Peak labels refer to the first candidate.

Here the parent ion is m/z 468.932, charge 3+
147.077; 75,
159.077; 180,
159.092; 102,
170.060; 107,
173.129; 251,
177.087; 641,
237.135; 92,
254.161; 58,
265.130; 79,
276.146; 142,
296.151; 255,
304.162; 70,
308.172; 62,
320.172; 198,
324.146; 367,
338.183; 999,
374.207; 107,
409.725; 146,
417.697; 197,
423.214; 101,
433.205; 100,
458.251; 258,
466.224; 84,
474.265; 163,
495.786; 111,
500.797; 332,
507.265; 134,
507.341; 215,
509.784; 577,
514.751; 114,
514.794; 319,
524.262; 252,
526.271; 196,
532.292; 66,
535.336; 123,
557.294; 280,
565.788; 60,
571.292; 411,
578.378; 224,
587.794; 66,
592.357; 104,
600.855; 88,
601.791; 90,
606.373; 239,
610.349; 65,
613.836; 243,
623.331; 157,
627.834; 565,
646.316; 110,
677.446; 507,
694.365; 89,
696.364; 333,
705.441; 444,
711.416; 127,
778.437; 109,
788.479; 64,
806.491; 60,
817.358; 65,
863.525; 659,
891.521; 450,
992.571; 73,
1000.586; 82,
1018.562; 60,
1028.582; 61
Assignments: y2-18 at 159.077, imm(W) at 159.092, a2 at 173.129, y2 at 177.087, b3-18 at 320.172, b3 at 338.183, VHW internal at 423.214, b8^2+ at 474.265, b9^2+ at 509.784, b4 at 524.262, PRAPI internal at 535.336, b5 at 623.331, b6 at 694.365, y7 at 711.416, b9 at 1018.562
Assignment: TVHWVAPRAPITG 0.99
Mods: none | Molecular formula: C65H101N19O16 | Theoretical neutral mass: 1403.7674 Da | Share of listed intensity explained: 31% | Cleavages seen: 7 of 12 | Species: Mus musculus | Observed mass: 1403.774 Da | Residues the ladder does not order: T1-H3, P7-R8, P10-I11, T12-G13

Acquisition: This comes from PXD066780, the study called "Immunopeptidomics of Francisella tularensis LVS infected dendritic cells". The analysis was done without digesting the sample with a protease. Instrument for these spectra: Q Exactive.